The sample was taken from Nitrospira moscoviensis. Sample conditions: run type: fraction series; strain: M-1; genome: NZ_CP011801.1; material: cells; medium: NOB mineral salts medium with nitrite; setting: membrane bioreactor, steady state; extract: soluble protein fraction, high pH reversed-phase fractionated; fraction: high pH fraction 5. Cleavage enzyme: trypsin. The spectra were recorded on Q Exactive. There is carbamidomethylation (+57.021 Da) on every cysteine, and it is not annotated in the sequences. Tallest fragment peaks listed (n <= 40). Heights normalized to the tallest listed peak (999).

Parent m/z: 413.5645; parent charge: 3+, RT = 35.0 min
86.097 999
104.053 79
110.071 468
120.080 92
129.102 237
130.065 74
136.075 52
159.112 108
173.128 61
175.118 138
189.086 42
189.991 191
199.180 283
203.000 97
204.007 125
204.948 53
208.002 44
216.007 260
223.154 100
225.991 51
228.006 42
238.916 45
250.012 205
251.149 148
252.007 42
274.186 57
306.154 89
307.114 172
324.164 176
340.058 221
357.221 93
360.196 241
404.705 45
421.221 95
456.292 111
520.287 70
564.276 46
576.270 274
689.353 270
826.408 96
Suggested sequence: LISVHLTDGQR
Reliability: 99%
Modified residues: none | Molecular formula: C53H91N17O17 | Monoisotopic mass: 1237.6779 Da | Share of listed intensity explained: 55% | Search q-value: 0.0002 | Source protein: DNA gyrase subunit A (gyrA, A0A0K2G694) | Species: Nitrospira moscoviensis | Neutral mass: 1237.672 Da | Order not fixed by the main ion series: L1-V4, T7-D8, G9-Q10
Assignments: 86.097 (L/I immonium), 110.071 (H immonium), 175.118 (y1), 199.180 (a2), 223.154 (internal HL-28), 251.149 (internal HL), 306.154 (internal SVH-18), 324.164 (internal SVH), 360.196 (y3), 404.705 (y7-18(2+)), 576.270 (y5), 689.353 (y6), 826.408 (y7)